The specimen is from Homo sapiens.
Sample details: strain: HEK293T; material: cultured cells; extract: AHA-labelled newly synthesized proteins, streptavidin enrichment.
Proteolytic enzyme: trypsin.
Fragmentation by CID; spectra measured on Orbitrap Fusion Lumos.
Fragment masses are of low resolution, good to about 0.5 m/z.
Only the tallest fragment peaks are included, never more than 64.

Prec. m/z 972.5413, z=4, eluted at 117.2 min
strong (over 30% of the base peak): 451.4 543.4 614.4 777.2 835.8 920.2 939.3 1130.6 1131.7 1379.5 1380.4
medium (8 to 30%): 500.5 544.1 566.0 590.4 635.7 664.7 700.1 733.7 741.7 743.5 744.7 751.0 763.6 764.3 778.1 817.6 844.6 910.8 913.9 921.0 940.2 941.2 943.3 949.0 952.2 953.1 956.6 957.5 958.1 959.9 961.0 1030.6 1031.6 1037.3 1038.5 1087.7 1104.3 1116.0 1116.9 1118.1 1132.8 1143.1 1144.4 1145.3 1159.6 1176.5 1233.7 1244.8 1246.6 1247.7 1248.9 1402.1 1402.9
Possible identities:
* (+304.21)-LTAGLGSLIPEGDAGPDAAGPDAAGPLLPGRPQVK(+304.21), probability 90%
PTMs: a TMTpro tag on the N-terminus and a TMTpro tag on K35 | Elemental formula: C160[13C]14H286N42[15N]4O53 | Monoisotopic mass: 3886.1449 Da | Explained intensity: 38% | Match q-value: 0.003 | Protein match: Carboxypeptidase D (CPD, O75976) | Position in protein: 99-133 | Taxon: Homo sapiens
Identified fragments: 451.4 y_1 +K(+304.21), 543.4 y_7^2+, 733.7 y_11^2+, 910.8 y_15^2+, 939.3 y_16^2+ +G, 1116.0 y_20^2+, 744.7 y_20^3+, 1379.5 y_26^2+, 920.2 y_26^3+, 590.4 b_3 +(+304.21)-LTA, 817.6 b_6 +GLG, 1130.6 b_9 +SLI, 614.4 b_10^2+ +P, 1402.1 b_28^2+, 1131.7 b_9 13C